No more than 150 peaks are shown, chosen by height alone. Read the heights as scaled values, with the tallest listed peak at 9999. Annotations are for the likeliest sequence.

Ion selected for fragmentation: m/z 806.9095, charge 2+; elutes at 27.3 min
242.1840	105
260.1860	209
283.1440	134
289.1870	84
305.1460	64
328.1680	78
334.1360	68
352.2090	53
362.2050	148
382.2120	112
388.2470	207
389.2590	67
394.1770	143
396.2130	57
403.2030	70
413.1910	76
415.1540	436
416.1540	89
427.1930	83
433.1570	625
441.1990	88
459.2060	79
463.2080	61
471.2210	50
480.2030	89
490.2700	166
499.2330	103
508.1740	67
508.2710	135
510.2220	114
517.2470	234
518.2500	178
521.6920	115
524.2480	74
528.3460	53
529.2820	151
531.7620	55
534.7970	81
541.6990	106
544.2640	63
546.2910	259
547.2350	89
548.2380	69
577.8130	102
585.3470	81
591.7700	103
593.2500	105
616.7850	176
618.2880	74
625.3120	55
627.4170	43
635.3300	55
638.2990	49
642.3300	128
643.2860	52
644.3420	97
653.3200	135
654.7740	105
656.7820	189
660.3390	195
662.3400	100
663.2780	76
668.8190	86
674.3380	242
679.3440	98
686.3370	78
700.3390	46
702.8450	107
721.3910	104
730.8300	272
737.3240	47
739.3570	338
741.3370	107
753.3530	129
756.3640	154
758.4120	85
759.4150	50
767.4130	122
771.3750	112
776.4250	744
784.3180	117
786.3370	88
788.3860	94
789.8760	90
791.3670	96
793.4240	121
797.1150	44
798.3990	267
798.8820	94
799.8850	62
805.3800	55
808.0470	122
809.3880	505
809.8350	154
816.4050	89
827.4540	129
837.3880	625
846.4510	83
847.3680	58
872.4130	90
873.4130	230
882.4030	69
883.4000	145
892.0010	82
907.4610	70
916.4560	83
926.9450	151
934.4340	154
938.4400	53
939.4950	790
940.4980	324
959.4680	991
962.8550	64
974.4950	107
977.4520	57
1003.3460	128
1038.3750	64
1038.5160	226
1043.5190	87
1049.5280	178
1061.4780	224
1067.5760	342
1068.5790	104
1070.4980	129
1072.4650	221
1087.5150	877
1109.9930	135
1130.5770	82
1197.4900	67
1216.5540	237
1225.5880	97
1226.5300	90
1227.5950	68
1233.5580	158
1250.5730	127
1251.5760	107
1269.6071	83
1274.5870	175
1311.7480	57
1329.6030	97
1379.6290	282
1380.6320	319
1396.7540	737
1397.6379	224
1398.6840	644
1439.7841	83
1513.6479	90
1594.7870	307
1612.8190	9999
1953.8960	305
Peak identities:
ion	m/z
y3+ +QLK	388.2470
y6+ +PQY	776.4250
y7+ +Y	939.4950
y8+ +K	1067.5760
y11+ +SEI	1396.7540
b4+	433.1570
b6+ +IK	674.3380
b7+ +Y	837.3880
b8+ +P	934.4340
b9++ +Q	531.7620
b10+ +Y	1225.5880
y2-H2O+	242.1840
y5-NH3+	662.3400
b4-H2O+	415.1540
b8-H2O+	916.4560
b8-NH3++	459.2060
precursor-NH3++	798.3990
precursor+	1612.8190
b4-H2O+ isotope	416.1540
y7+ isotope	940.4980
y8+ isotope	1068.5790
Peptide call: TDSEIKYPQYQLK
Confidence in the match: confident, 99%
Not ruled out: none
Chemical formula: C73H113N17O24 | Calculated mass: 1611.8144 Da | Mass error: -6.2 ppm | Bonds covered: 8 of 12 | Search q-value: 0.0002 | From protein: Phosphate-selective porin O and P (Fjoh_0105, A5FNS6) | Residues: 32-44 | Precursor neutral mass: 1611.804 Da | Order taken from the database: T1-D2, S3-E4, Q11-K13

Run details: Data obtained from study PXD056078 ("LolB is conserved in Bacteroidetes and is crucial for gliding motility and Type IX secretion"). The sample derives from Flavobacterium johnsoniae. Outer membrane fractions of Flavobacterium johnsoniae wild type and lolA1 or lolB1 deletion strains grown in rich CYE medium were compared by label-free proteomics. The aim was to see which outer membrane proteins and lipoproteins, especially gliding and Type IX secretion components, depend on LolA1 and LolB1. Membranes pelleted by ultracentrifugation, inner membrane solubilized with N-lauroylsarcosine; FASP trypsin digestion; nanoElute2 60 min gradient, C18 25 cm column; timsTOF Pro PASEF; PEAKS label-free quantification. Digested with trypsin. Instrument of acquisition: timsTOF Pro.